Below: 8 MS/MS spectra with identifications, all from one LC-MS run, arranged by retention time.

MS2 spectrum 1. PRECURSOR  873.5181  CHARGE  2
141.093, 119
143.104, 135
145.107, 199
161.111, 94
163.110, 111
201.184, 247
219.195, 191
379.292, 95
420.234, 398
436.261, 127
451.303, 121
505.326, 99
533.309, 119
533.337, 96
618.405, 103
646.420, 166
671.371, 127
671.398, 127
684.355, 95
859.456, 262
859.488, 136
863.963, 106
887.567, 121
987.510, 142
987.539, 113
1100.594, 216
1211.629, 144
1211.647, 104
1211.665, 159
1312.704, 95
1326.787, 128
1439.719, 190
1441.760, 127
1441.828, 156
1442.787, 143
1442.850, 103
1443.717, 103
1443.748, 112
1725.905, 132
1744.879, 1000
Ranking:
1) (+304.21)-DILIQPQTSVTAR (90%)
Fragment ions: 533.309 y5, 859.456 y8, 987.510 y9, 1100.594 y10, 1326.787 y12, 420.234 b1, 646.420 b3, 887.567 b5, 505.326 a2, 618.405 a3

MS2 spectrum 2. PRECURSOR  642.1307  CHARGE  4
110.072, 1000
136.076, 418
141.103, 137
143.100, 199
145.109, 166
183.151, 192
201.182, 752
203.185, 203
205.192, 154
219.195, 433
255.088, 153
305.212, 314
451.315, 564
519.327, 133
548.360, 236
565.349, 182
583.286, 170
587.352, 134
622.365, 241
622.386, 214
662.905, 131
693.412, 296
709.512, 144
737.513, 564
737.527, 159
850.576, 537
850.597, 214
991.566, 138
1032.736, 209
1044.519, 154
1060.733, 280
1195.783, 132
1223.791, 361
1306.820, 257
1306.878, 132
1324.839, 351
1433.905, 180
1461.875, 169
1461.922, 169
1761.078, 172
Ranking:
1) (+304.21)-K(+304.21)IPLYTHIANLAGNK(+304.21) (99%)
Fragment ions: 451.315 y1, 622.386 y3, 693.412 y4, 991.566 y7, 737.513 b1, 850.597 b2, 1060.733 b4, 1223.791 b5, 1324.839 b6, 1461.922 b7, 587.352 b10^3+, 1306.820 b6-H2O, 709.512 a1, 1032.736 a4, 1433.905 a7, 110.072 H immonium, 136.076 Y immonium, 305.212 intact tag

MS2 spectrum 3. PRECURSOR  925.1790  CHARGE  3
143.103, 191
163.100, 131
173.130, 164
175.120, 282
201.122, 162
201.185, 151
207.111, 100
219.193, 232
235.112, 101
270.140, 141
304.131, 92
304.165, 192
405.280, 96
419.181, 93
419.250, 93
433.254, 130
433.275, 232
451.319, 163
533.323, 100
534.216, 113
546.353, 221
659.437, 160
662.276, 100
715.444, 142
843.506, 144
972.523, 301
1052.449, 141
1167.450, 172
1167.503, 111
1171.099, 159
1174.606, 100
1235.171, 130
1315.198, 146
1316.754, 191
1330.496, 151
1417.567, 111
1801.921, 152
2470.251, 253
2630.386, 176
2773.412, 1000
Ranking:
1) (+304.21)-QILQNLRGENESDEQGAIVTVR (90%)
Fragment ions: 175.120 y1, 715.444 y7, 843.506 y8, 1174.606 y11, 1171.099 y21^2+, 433.275 b1, 546.353 b2, 659.437 b3, 1801.921 b13, 405.280 a1

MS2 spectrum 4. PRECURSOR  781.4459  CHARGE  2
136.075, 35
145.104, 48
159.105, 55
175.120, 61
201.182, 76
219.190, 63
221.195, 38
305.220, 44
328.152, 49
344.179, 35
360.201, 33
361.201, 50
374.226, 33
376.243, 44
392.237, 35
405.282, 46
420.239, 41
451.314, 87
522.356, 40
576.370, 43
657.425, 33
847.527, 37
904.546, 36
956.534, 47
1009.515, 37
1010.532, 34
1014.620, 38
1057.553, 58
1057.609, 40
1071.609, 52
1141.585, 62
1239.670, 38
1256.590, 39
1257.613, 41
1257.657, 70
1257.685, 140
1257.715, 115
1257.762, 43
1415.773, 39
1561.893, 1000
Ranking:
1) (+304.21)-SITGALGPSIWR (90%)
Fragment ions: 175.120 y1, 361.201 y2, 956.534 y9, 847.527 b6, 904.546 b7, 344.179 y2-NH3

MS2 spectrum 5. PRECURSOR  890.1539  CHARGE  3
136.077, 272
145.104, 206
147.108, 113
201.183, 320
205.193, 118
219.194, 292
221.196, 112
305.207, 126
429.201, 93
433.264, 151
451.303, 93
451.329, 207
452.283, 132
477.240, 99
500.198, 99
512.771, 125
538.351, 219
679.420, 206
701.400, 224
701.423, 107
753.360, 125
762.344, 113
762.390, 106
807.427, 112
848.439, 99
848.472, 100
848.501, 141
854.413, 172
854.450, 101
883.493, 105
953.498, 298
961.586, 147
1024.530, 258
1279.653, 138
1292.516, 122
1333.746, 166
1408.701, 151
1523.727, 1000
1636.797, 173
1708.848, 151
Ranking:
1) (+304.21)-DRFTEAPSAEDLALFYSK(+304.21) (99%)
Fragment ions: 538.351 y2, 701.423 y3, 848.472 y4, 953.498 b5, 1024.530 b6, 512.771 b6^2+, 1279.653 b9, 1408.701 b10, 1523.727 b11, 1636.797 b12, 854.413 b13^2+, 807.427 b4-NH3, 753.360 b11-H2O^2+, 429.201 internal-AEDL, 500.198 internal-PSAED, 136.077 Y immonium

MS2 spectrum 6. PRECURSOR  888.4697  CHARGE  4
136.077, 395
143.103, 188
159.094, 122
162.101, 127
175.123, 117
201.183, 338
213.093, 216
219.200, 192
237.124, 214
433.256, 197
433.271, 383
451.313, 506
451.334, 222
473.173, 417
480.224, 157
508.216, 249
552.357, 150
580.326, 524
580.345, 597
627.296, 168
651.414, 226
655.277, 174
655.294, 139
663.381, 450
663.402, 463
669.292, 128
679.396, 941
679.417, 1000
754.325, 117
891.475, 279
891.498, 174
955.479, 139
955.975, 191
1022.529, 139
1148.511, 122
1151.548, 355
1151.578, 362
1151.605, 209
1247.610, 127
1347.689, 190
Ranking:
1) (+304.21)-QFVPDMEITYIPEGSHFVHEQVPDK(+304.21) (90%)
Fragment ions: 451.313 y1, 663.402 y3, 955.479 y14^2+, 433.271 b1, 580.345 b2, 679.417 b3, 891.498 b5, 1022.529 b6, 1151.578 b7, 1247.610 b8-NH3, 1347.689 b9-H2O, 552.357 a2, 651.414 a3, 473.173 internal-PDME, 508.216 internal-PEGSH, 136.077 Y immonium, 955.975 y14^2+ isotope

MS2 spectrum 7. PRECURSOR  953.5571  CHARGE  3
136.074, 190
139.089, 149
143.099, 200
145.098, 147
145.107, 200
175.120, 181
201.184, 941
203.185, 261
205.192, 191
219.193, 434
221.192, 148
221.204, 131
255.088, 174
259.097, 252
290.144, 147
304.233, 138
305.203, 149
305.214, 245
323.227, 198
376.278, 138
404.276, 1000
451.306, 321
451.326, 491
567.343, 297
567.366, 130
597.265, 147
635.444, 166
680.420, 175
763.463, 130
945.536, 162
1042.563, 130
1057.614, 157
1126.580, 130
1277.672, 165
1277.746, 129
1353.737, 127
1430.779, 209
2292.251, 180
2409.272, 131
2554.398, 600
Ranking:
1) (+304.21)-VYLTYLNTRPPSWEQAAIK(+304.21) (90%)
Fragment ions: 451.326 y1, 635.444 y3, 1430.779 y10, 2292.251 y17, 404.276 b1, 567.343 b2, 680.420 b3, 1057.614 b6, 763.463 b4-H2O, 376.278 a1, 597.265 internal-PPSWE, 136.074 Y immonium

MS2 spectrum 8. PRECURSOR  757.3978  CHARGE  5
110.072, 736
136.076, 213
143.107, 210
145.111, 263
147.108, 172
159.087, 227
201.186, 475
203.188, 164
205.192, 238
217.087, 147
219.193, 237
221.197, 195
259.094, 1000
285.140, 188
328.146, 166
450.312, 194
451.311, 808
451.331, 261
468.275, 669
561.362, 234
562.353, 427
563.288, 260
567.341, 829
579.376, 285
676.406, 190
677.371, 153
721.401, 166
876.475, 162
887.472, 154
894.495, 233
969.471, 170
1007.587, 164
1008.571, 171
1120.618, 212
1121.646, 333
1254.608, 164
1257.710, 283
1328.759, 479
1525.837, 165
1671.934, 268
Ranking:
1) (+304.21)-YVPETLIHALTELEAAFHSLSADEDFQK(+304.21) (90%)
Fragment ions: 451.311 y1, 579.376 y2, 468.275 b1, 567.341 b2, 894.495 b5, 1007.587 b6, 1257.710 b8, 1328.759 b9, 1671.934 b12, 876.475 b21^3+, 562.353 y2-NH3, 1254.608 y20-H2O^2+, 110.072 H immonium, 136.076 Y immonium

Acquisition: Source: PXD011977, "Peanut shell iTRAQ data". The sample material stems from Arachis hypogaea. Sample details: run type: fraction series; material: shell; extract: high-pH reversed-phase peptide fraction; itraq channels: mixed treatment conditions. The digesting enzyme was trypsin. The mass spectrometer was TripleTOF 5600.